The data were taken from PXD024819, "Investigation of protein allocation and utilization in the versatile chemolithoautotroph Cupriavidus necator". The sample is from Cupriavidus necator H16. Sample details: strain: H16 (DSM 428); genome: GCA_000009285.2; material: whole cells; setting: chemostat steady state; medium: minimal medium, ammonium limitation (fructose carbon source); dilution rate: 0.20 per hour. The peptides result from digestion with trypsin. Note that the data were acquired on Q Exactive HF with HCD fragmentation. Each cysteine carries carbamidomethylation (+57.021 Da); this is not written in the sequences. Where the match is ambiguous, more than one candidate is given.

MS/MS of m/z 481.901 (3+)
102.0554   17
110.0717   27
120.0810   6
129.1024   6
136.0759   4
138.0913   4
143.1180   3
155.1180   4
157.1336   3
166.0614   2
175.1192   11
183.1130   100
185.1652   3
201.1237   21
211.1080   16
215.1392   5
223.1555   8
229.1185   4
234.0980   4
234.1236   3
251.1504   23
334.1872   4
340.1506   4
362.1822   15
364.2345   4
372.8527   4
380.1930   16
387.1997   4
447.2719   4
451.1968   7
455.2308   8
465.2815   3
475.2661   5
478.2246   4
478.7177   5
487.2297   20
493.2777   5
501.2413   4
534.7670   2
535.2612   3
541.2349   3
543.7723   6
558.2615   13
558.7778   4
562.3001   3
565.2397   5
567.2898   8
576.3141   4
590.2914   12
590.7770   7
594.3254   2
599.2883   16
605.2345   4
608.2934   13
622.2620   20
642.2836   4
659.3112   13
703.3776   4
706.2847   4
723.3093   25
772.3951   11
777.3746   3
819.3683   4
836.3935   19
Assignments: immonium H at 110.0717; y6 at 723.3093; int. LH at 251.1504; a2 at 201.1237; y8 2+ at 487.2297; y5 at 622.2620; y7 at 836.3935; a1 at 102.0554; int. ELH at 380.1930; y10-H2O 2+ at 599.2883; b2-H2O at 211.1080; int. ELH-H2O at 362.1822; y6-CH4SO at 659.3112; y5-CH4SO at 558.2615; b5-H2O at 590.2914; y1 at 175.1192; y7-CH4SO at 772.3951; int. LH-CO at 223.1555; y8-CH4SO 2+ at 455.2308; y3 at 451.1968; y9 2+ at 543.7723; int. ELHL at 493.2777; y4 at 565.2397; y8-NH3 2+ at 478.7177; int. LT at 215.1392; int. LHL at 364.2345; y6-NH3 at 706.2847; y3-CH4SO at 387.1997; y8-H2O 2+ at 478.2246; b6-H2O at 703.3776; b2 at 229.1185; y7-NH3 at 819.3683; b3-H2O at 340.1506; y4-CH4SO at 501.2413; y5-NH3 at 605.2345; y9-NH3 2+ at 535.2612; int. LHLT at 465.2815; y9-H2O 2+ at 534.7670
Peptide: EVELHLTGNM[Oxidation]ER 99%
Mods: oxidation on M10
Formula: C59H98N18O22S
Intensity explained: 65%
Backbone bonds with an ion: 9 of 11
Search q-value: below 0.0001
Source protein: Copper resistance protein A, multi-copper oxidase (copA, Q0JZ57)
Position in protein: 501-512
Order taken from the database: E1-V2, M10-E11